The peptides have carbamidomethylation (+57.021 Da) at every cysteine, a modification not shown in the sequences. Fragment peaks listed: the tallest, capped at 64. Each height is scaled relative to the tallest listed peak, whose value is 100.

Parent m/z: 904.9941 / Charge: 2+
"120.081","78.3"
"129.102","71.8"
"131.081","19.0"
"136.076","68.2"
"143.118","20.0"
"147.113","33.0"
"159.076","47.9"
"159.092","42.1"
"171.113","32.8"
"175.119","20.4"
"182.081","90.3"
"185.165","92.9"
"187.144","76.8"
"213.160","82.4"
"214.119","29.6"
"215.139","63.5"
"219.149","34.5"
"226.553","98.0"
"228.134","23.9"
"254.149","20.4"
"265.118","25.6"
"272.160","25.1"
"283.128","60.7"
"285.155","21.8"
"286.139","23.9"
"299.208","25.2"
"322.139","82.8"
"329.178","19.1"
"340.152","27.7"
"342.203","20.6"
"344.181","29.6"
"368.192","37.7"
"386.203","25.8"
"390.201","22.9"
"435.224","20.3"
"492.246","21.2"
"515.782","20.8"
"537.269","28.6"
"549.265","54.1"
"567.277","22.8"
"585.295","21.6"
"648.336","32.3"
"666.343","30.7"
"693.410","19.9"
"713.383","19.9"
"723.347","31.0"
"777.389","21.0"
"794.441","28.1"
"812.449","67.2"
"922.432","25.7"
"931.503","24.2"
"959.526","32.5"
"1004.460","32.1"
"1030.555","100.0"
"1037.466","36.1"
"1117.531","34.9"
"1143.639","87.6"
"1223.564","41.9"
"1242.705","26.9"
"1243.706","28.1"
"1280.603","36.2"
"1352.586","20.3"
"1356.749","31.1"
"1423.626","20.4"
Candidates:
* LVEQDKVFAIVGGLGTY [secure, 99%]
PTMs: none; Chemical formula: C84H133N19O25; Calculated monoisotopic mass: 1807.9720 Da; Share of listed intensity explained: 59%; Bond coverage: 12 of 16; From protein: Amino acid/amide ABC transporter substrate-binding protein, HAAT family (Ferpe_0633, H9UB69); Location: 90-106; Organism: Fervidobacterium pennivorans; Termini: one end was not made by the enzyme; Stretches of unproven order: L1-V2, Q4-K6
Identified fragments: 120.081 -> imm. F; 131.081 -> int. GT-CO; 136.076 -> imm. Y; 143.118 -> int. GL-CO; 159.076 -> int. GT; 171.113 -> int. GL; 182.081 -> y1; 185.165 -> a2; 213.160 -> b2; 214.119 -> int. VGG; 228.134 -> int. GGL; 254.149 -> int. LGT-H2O; 265.118 -> y2-H2O; 272.160 -> int. LGT; 283.128 -> y2; 285.155 -> int. GGLG; 322.139 -> y3-H2O; 340.152 -> y3; 342.203 -> b3; 435.224 -> y4-H2O; 492.246 -> y5-H2O; 515.782 -> b9++; 549.265 -> y6-H2O; 567.277 -> y6; 648.336 -> y7-H2O; 666.343 -> y7; 713.383 -> b6; 794.441 -> b7-H2O; 812.449 -> b7; 959.526 -> b8; 1030.555 -> b9; 1143.639 -> b10; 1242.705 -> b11; 1243.706 -> b11 13C; 1356.749 -> b13

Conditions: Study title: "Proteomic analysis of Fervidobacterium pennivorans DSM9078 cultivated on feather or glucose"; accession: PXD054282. Sample organism: Fervidobacterium pennivorans DSM 9078. Peptides were produced with trypsin as the protease. Spectrometer: Orbitrap Exploris 480.